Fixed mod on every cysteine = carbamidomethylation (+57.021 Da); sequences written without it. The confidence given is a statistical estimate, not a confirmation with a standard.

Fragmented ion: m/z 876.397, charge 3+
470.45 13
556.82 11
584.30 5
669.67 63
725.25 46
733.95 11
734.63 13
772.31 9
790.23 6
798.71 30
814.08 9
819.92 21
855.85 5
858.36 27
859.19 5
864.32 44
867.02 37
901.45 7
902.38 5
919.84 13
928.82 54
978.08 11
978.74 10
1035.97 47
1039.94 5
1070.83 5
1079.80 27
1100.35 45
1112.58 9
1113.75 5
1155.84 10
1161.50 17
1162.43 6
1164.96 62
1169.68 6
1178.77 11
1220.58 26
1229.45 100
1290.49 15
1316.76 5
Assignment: GIEEEDVEMEEPKPSENSQPTPR
Match probability: 99%
Mods: none | Theoretical neutral mass: 2626.1705 Da | Bond coverage: 13 of 22 | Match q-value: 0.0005 | Organism: Saccharomyces cerevisiae
Fragment ions:
470.45 13 y4
556.82 11 y10²⁺
584.30 5 unassigned
669.67 63 y12²⁺
725.25 46 unassigned
733.95 11 y13²⁺ or y19³⁺
734.63 13 unassigned
772.31 9 b7
790.23 6 unassigned
798.71 30 y14²⁺
814.08 9 unassigned
819.92 21 y21³⁺
855.85 5 unassigned
858.36 27 unassigned
859.19 5 unassigned
864.32 44 y15²⁺
867.02 37 unassigned
901.45 7 b8
902.38 5 unassigned
919.84 13 unassigned
928.82 54 y16²⁺
978.08 11 y17²⁺
978.74 10 unassigned
1035.97 47 y18²⁺
1039.94 5 unassigned
1070.83 5 b19-H2O²⁺
1079.80 27 b19²⁺
1100.35 45 y19²⁺
1112.58 9 y10
1113.75 5 y10 13C
1155.84 10 y20-H2O²⁺
1161.50 17 b10
1162.43 6 b10 13C
1164.96 62 y20²⁺
1169.68 6 b21-H2O²⁺
1178.77 11 b21²⁺
1220.58 26 unassigned
1229.45 100 y21²⁺
1290.49 15 b11
1316.76 5 unassigned

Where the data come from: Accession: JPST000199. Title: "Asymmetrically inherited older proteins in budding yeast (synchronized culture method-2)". Sample organism: Saccharomyces cerevisiae. The sample: run type: fraction series; material: mother cells; time: one synchronized cell cycle from virgin G1 cells; fraction: 2. The proteins had been digested by trypsin. The data come from LTQ Orbitrap. Fragment m/z values are accurate only to about 0.5.